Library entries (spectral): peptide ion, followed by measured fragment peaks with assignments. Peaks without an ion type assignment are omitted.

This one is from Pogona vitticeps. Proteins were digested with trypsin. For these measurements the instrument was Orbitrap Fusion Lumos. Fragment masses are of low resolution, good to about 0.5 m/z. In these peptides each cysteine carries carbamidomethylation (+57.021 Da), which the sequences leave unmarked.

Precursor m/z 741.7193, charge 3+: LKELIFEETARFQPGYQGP
173.58 : 69 y2
371.49 : 26 b3
484.53 : 33 b4
503.25 : 18 y5-H2O
569.56 : 16 a5
597.53 : 35 b5
601.46 : 29 y6-NH3
618.41 : 63 y6
665.84 : 17 b11++
794.65 : 19 b13-H2O++
803.62 : 75 b13++
873.63 : 21 b7
880.40 : 79 b15++
962.27 : 87 b16++
1002.71 : 16 b8
1045.78 : 18 b18-H2O++
1054.80 : 38 b18++
1477.82 : 19 b12
1605.86 : 100 b13
Confidence: 99%

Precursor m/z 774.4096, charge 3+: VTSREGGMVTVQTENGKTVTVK
509.85 : 28 b10++
539.00 : 20 y10++
547.39 : 15 y5
550.48 : 20 b11-H2O++
603.04 : 23 y11++
630.26 : 11 b6
652.41 : 17 y12++
665.10 : 11 b13-H2O++
674.11 : 18 b13++
702.87 : 20 y13++
768.62 : 60 parent-H2O+++
818.42 : 54 b8
846.58 : 44 y8
889.48 : 20 a9
917.48 : 81 b9
938.67 : 20 b18++
957.58 : 21 y9-H2O
975.65 : 73 y9
988.30 : 13 b19++
1000.55 : 52 b10-H2O
1018.55 : 82 b10
1029.77 : 23 b20-H2O++
1038.73 : 14 b20++
1059.64 : 21 y10-NH3
1076.63 : 100 y10
1117.58 : 82 b11
1186.63 : 14 y11-H2O
1204.67 : 72 y11
1245.66 : 39 b12
1303.81 : 21 y12
1404.79 : 13 y13
1475.80 : 11 b14
Confidence: 99%

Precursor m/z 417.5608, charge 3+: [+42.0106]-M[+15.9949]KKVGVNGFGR
190.12 : 26 b1
215.17 : 8 y2-NH3
232.15 : 25 y2
379.25 : 20 y3
403.31 : 8 y8++
411.63 : 19 parent-H2O+++
436.29 : 100 y4
446.34 : 8 b3
467.53 : 43 y9++
531.49 : 42 y10++
533.33 : 22 y5-NH3
550.28 : 95 y5
551.36 : 9 y5 isotope
602.34 : 10 b5
649.39 : 10 y6
701.45 : 7 b6
706.41 : 37 y7
805.47 : 35 y8
933.55 : 13 y9
Confidence: 99%

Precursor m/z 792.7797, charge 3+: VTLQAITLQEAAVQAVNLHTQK
173.18 : 12 a2
183.21 : 11 b2-H2O
201.19 : 18 b2
296.27 : 25 b3-H2O
376.28 : 13 y3
414.29 : 21 a4
442.24 : 13 b4
495.31 : 15 b5-H2O or y4-H2O
513.30 : 40 y4 or b5
569.41 : 12 y10++
584.63 : 13 y16+++ or b11++
596.33 : 15 y11-NH3++ or y11-H2O++
626.41 : 32 y5 or b6
709.41 : 19 b7-H2O
727.47 : 14 b7
740.45 : 38 y6
760.61 : 21 b15-H2O++ or y14-NH3++
769.06 : 31 y14++
825.74 : 32 y15++
839.47 : 36 y7
876.22 : 69 y16++ or b17++
910.57 : 64 y8
932.76 : 54 y17++ or b18++
959.23 : 16 y18-H2O++
968.26 : 87 y18++
1031.89 : 19 y19++
1038.58 : 100 y9
1088.88 : 19 y20++
1137.68 : 75 y10
1208.67 : 63 y11
1239.67 : 13 b12
1262.67 : 12 y12-NH3
1279.71 : 51 y12
1408.71 : 55 y13
1519.83 : 13 b15-H2O or y14-NH3
1536.75 : 29 y14
1750.91 : 14 y16 or b17
Confidence: 99%